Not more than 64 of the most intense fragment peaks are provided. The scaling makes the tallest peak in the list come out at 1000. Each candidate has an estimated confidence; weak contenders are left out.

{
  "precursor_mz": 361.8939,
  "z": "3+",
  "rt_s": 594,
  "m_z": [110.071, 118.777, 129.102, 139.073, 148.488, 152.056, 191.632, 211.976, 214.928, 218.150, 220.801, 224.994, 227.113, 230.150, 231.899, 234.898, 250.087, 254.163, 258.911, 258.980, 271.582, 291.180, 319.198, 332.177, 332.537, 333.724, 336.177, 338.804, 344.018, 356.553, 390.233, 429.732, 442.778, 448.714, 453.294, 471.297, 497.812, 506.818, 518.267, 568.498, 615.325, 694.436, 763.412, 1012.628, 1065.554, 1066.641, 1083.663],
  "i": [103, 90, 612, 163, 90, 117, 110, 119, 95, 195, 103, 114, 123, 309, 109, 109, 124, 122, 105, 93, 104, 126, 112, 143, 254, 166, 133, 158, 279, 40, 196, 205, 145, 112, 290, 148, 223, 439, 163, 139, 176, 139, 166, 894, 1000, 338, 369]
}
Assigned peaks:
218.150 y2 +KA
319.198 y3 +T
390.233 y4 +A
1012.628 y9
506.818 y9^2
453.294 b4
291.180 b5^2 +Q
694.436 b6 +L
497.812 b9^2 +ATK
1083.663 prec
Candidate peptides:
1. APRKQLATKA	99%
Modifications: none | Formula: C47H86N16O13 | Theoretical neutral mass: 1082.6560 Da | Error: +3.5 ppm | Intensity explained: 31%

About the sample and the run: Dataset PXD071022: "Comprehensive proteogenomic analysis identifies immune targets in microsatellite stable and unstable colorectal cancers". Taxon: Homo sapiens. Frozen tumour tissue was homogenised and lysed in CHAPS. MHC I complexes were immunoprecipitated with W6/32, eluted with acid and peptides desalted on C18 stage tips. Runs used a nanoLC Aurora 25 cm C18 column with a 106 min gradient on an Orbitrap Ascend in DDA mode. Experimental condition: material: primary tumor tissue (large intestine); clinical group: mucinous adenocarcinoma; extract: HLA class I peptides (W6/32 immunoprecipitation). Note that the peptides were measured with no protease digestion. The data come from Orbitrap Ascend.